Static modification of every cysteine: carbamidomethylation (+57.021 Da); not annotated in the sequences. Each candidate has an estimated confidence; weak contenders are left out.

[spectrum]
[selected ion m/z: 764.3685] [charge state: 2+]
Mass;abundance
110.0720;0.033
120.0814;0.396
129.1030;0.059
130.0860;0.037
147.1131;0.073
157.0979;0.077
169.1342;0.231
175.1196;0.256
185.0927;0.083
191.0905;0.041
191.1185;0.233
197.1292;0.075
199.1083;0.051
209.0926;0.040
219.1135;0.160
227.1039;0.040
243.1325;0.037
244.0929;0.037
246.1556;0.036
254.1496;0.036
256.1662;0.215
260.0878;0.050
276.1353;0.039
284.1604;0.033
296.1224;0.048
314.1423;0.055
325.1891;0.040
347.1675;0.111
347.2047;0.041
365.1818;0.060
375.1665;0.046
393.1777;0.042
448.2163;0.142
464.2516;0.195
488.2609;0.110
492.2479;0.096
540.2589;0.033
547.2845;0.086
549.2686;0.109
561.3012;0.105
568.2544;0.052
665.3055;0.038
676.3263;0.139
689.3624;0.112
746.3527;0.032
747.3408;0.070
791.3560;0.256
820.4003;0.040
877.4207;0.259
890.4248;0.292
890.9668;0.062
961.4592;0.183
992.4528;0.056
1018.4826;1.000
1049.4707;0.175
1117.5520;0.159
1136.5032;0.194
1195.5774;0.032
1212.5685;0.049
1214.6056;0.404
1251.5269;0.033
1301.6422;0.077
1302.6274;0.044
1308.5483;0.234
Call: EPSPVGAVDEAETAR [confident]
Formula: C63H102N18O26; Calculated monoisotopic mass: 1526.7213 Da; Precursor error: +0.8 ppm; Matched intensity: 52%; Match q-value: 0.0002
Annotation: y1 at 175.12, y2 at 246.16, y3 at 347.20, y5 at 547.28, y6 at 676.33, y7 at 791.36, y8 at 890.42, y9 at 961.46, y10 at 1018.48, y11 at 1117.55, y12 at 1214.61, y13 at 1301.64, b2 at 227.10, b2-H2O at 209.09, b3-H2O at 296.12, b4-H2O at 393.18, b5-H2O at 492.25, b6-H2O at 549.27, a2 at 199.11, int. VG-CO at 129.10, int. VG at 157.10, int. PV-CO at 169.13, int. PS at 185.09, int. PV at 197.13, int. PVG at 254.15, int. SPV at 284.16, int. PVGA at 325.19

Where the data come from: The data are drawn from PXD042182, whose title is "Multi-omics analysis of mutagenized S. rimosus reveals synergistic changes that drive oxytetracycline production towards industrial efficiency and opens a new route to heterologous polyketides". The sample was taken from Streptomyces rimosus subsp. rimosus. Experimental condition: material: cells. Cleavage enzyme: trypsin. Instrument used: Q Exactive HF. The peak lists were processed by MaxQuant, which moves fragments of known charge to their 1+ m/z.